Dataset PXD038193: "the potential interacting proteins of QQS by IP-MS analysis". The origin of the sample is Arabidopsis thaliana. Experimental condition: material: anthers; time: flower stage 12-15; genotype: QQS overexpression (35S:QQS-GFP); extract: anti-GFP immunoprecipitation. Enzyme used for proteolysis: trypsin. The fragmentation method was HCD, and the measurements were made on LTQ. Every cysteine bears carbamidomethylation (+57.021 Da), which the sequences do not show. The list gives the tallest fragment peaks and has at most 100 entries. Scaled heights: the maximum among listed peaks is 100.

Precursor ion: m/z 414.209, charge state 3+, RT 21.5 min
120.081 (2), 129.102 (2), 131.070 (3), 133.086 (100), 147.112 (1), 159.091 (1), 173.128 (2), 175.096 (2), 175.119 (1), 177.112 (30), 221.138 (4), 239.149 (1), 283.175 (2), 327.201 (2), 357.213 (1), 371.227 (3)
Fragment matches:
- 175.119: y1
Peptide: LDGMELAQHAR, probability 60%